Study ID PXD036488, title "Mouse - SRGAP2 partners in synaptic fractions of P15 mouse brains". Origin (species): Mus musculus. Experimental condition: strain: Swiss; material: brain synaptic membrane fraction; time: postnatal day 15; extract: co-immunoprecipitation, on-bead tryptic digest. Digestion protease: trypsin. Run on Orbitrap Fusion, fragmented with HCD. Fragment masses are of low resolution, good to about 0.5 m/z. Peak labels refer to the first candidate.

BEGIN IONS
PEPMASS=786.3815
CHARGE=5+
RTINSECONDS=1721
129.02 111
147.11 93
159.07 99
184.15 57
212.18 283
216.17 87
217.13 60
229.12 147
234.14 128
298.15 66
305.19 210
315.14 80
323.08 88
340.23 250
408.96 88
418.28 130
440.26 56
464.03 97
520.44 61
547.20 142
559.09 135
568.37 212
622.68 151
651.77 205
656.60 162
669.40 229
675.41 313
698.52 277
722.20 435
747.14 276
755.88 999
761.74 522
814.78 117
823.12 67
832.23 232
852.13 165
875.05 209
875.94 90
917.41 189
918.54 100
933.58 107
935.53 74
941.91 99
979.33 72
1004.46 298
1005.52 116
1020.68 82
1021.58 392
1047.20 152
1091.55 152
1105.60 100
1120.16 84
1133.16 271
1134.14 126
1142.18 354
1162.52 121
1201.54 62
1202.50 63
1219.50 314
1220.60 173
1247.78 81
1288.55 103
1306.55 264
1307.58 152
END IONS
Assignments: 129.02 -> y1-H2O, 147.11 -> y1, 234.14 -> y2, 305.19 -> y3, 340.23 -> b3-NH3, 418.28 -> y4, 547.20 -> y5, 675.41 -> y6, 761.74 -> b20+++, 832.23 -> b22+++, 852.13 -> b14++, 875.05 -> y25+++ or b23+++, 917.41 -> y8, 918.54 -> y8 iso1, 933.58 -> b15++, 941.91 -> b26+++, 979.33 -> y20-H2O++, 1004.46 -> y9, 1005.52 -> y9 iso1, 1091.55 -> b19++, 1105.60 -> y10, 1133.16 -> b20-H2O++, 1142.18 -> b20++, 1162.52 -> y11, 1201.54 -> y12-H2O, 1202.50 -> y12-NH3, 1219.50 -> y12, 1220.60 -> y12 iso1, 1247.78 -> b22++, 1288.55 -> b11-NH3 or y13-H2O, 1306.55 -> y13, 1307.58 -> y13 iso1
Proposed peptide: SRLYPQAQHSHYPHYSASATPNQSGGTSEIQELASK
Est. probability: 0.99
Modifications: none; Chemical formula: C169H255N51O58; Monoisotopic mass: 3926.8572 Da; Explained intensity: 51%; Bond coverage: 17 of 35; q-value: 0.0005; Protein: Purine-rich element-binding protein gamma (Purg, Q8R4E6); Residues: 31-66; Precursor neutral mass: 3926.871 Da